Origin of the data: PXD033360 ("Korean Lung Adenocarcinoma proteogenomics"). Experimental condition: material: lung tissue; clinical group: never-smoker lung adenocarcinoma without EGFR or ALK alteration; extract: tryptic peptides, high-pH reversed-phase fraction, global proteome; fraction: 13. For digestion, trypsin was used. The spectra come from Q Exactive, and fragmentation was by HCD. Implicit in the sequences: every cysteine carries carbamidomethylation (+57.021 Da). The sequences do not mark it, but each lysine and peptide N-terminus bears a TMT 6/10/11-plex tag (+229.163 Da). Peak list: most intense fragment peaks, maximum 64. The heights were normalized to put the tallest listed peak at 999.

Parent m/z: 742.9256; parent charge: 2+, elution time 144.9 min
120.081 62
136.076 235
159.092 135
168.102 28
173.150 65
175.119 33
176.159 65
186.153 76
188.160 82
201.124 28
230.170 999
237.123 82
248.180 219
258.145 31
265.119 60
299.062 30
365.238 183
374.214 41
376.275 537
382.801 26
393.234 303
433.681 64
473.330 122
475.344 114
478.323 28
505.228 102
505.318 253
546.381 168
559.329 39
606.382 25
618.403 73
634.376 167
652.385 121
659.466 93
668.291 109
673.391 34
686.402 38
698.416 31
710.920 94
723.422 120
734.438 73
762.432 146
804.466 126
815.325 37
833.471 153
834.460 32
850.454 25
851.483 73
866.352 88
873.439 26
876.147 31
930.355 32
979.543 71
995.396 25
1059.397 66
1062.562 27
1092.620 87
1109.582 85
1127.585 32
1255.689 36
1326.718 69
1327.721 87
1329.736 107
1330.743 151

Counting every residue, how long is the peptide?
Its length is 8 residues.

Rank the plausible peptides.
YLQQAFEK
Match probability: 0.99

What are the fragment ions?
230.170 -> whole tag, 376.275 -> y1, 393.234 -> b1, 505.318 -> y2, 136.076 -> imm. Y, 365.238 -> a1, 634.376 -> b3, 833.471 -> b5, 762.432 -> b4, 652.385 -> y3, 723.422 -> y4, 1092.620 -> y7, 1109.582 -> b7, 734.438 -> a4, 851.483 -> y5, 979.543 -> y6, 120.081 -> imm. F, 834.460 -> y5-NH3, 478.323 -> a2, 606.382 -> a3

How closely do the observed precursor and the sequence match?
Computed m/z 742.9293, giving -5.0 ppm error.

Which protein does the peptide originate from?
Zinc finger protein 281 (ZNF281, Q9Y2X9), residues 671 to 678.

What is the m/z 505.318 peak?
The signal at m/z 505.318 corresponds to y2, namely the last 2 residues (EK), charge 1+.